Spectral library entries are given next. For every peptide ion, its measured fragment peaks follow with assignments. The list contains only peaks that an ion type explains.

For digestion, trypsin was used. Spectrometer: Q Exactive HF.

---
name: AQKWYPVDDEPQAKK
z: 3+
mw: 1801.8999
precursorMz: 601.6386
m_z: [129.102,130.087,136.076,147.113,159.092,183.076,200.105,514.278,571.359,677.336,815.414,930.446]
rel: [999,77,345,116,104,54,73,87,134,100,50,102]
label: ["y1-H2O+","y1-NH3+","Y immonium","y1+","W immonium","b2-NH3+","b2+","b4+","y5+","b5+","y7+","y8+"]
Confidence: 0.99

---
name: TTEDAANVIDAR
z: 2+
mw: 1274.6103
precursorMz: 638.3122
m_z: [157.109,158.092,175.106,175.122,185.092,203.103,246.156,258.109,361.183,474.267,573.336,687.383,758.414,829.448,944.468,1073.522]
rel: [84,120,190,468,387,244,999,91,116,172,112,340,341,236,296,187]
label: ["y1-H2O+","y1-NH3+","a2+","y1+","b2-H2O+","b2+","y2+","int. DAA","y3+","y4+","y5+","y6+","y7+","y8+","y9+","y10+"]
Confidence: 0.99

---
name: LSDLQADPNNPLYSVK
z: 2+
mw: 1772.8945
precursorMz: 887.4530
m_z: [129.102,136.076,147.113,173.129,183.112,183.150,200.103,201.123,211.144,212.104,229.117,242.149,246.181,298.139,313.187,315.129,316.149,326.144,333.213,357.178,374.210,401.240,429.236,444.209,496.277,536.284,706.411,820.459,1031.552,1146.574,1217.605]
rel: [450,491,182,133,157,87,145,449,171,166,144,316,70,553,87,114,999,291,184,84,80,242,158,112,278,111,518,152,756,172,164]
label: ["y1-H2O+","Y immonium","y1+","a2+","b2-H2O+","int. PL-CO","int. QA","b2+","int. PL","int. PN","int. DL","int. LQ","y2+","b3-H2O+","int. LQA","int. QAD","b3+","int. PNN","y3+","int. DLQ","int. PLY","a4+","b4+","int. SDLQ","y4+","int. PNNPL","y6+","y7+","y9+","y10+","y11+"]
Confidence: 0.99

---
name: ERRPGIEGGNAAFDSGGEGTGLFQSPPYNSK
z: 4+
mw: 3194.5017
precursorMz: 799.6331
m_z: [120.081,129.102,136.076,147.112,157.097,185.092,187.072,198.087,216.098,233.128,234.145,261.124,263.103,276.135,331.163,348.186,353.182,358.177,363.164,375.163,472.218,511.250,604.809,608.304,678.344,687.348,688.336,705.356,727.347,735.855,775.369,779.366,792.389,836.388,900.912,902.430,903.418,920.443,1008.470,1067.512,1453.662]
rel: [797,91,78,52,82,54,94,81,88,42,66,39,39,142,59,157,75,72,40,49,84,58,97,357,55,83,136,999,34,287,43,44,373,64,51,69,117,73,148,111,35]
label: ["F immonium","y1-H2O+","Y immonium","y1+","int. SP-CO","int. SP","int. EG","int. QS-H2O","int. QS","int. PY-CO","y2+","int. PY","int. FD","int. FQ","y3-NH3+","y3+","y6++","int. PPY","int. FQS","int. PYN","int. PPYN","y4+","b12++","y5+","b13++","y6-H2O+","y6-NH3+","y6+","b14-NH3++","b14++","y7-NH3+","b15++","y7+","b17++","b18++","y8-H2O+","y8-NH3+","y8+","b21++","y9+","b14-NH3+"]
Confidence: 0.99